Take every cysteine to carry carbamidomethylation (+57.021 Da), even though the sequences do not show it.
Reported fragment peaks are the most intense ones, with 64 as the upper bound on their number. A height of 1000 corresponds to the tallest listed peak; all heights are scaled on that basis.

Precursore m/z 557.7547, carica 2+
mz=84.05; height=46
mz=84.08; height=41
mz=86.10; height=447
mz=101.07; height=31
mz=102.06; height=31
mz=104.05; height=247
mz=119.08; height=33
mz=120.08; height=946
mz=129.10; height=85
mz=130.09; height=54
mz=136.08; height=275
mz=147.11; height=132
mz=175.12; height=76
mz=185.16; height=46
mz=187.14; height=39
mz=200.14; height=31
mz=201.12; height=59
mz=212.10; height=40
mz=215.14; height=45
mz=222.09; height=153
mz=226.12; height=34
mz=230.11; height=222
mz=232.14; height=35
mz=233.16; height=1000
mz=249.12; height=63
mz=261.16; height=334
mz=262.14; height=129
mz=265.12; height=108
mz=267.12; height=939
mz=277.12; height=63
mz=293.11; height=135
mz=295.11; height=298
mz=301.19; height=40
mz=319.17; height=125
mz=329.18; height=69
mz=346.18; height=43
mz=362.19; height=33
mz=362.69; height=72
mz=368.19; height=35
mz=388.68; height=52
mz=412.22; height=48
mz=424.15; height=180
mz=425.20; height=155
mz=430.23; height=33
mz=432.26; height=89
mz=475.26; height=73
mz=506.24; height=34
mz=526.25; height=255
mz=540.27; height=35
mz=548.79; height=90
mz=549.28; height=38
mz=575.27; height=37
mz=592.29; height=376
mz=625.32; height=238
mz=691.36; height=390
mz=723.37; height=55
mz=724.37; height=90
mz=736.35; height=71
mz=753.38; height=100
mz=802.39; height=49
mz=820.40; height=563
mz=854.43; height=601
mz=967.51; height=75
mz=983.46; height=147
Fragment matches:
y1+ +R	175.12
y2+ +G	232.14
y3+ +S	319.17
y4+ +L	432.26
y5+ +C	592.29
y6+ +V	691.36
y6++	346.18
y7+ +E	820.40
y8+ +Y	983.46
b2+ +MY	295.11
b3+ +E	424.15
y5-NH3+	575.27
y7-H2O+	802.39
a2+	267.12
internal LS	201.12
internal YE-CO	265.12
internal YE	293.11
immonium E-H2O	84.05
immonium L/I	86.10
immonium E	102.06
immonium M	104.05
immonium Y	136.08
Match: MYEVCLSGR
Confidence in the match: secure, 99%
Error: +0.1 ppm
Intensity explained: 45%
Source protein: Glycogen [starch] synthase (PSYICH_LOCUS8756, A0A9P0GFC7)
Protein positions: 416-424
Precursor neutral mass: 1113.495 Da
Residues whose order the peaks leave open: none
Probably mixed in: FLTQVTYDK, 2+, precursor 557.79. Ions: y1+ 147.11, b2+ 261.16, y2+ 262.14, y3+ 425.20, y4+ 526.25, y5+ 625.32, y6+ 753.38, y7+ 854.43, y8+ 967.51

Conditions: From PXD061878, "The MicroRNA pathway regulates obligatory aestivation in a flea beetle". In terms of species, the sample is from Psylliodes chrysocephalus. Protease for the digest: trypsin. How were the spectra acquired? On Q Exactive, using HCD.